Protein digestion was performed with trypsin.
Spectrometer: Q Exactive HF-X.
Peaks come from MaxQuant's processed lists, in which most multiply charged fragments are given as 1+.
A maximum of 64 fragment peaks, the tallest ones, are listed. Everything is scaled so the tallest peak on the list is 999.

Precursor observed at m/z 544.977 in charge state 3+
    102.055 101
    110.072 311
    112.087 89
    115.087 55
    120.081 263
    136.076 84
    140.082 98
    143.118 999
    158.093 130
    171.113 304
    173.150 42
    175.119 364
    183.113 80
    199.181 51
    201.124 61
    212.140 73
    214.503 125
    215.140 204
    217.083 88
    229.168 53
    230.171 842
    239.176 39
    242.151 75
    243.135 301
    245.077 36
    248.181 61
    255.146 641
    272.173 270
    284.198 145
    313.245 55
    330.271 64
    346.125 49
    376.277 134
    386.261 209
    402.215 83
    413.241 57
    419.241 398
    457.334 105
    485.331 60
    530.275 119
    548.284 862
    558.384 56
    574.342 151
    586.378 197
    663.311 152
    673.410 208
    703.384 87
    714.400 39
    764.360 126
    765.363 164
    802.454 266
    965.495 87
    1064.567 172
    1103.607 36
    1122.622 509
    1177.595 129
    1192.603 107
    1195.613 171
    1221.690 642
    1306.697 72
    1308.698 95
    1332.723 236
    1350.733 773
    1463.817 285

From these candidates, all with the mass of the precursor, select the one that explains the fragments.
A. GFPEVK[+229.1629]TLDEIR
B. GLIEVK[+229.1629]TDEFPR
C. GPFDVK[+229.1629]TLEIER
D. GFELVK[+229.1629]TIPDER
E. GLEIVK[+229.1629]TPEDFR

Answer: B
How many b and y ions does each candidate match? 1 for A, 9 for B, 1 for C, 1 for D and 5 for E.

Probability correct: 99%
Explained peaks:
m/z 175.119: y1
m/z 272.173: y2
m/z 419.241: y3
m/z 548.284: y4
m/z 663.311: y5
m/z 764.360: y6
m/z 171.113: b2
m/z 284.198: b3
m/z 413.241: b4
m/z 158.093: y1-NH3
m/z 255.146: y2-NH3
m/z 402.215: y3-NH3
m/z 530.275: y4-H2O
m/z 1103.607: y7-H2O
m/z 143.118: a2
m/z 215.140: int IE-CO
m/z 217.083: int TD
m/z 243.135: int IE
m/z 245.077: int DE
m/z 346.125: int TDE
m/z 457.334: int VK[+229.1629]
m/z 558.384: int VK[+229.1629]T
m/z 574.342: int K[+229.1629]TD
m/z 586.378: int EVK[+229.1629]
m/z 673.410: int VK[+229.1629]TD
m/z 703.384: int K[+229.1629]TDE
m/z 102.055: imm E
m/z 112.087: imm R-NH3
m/z 120.081: imm F
m/z 230.171: intact tag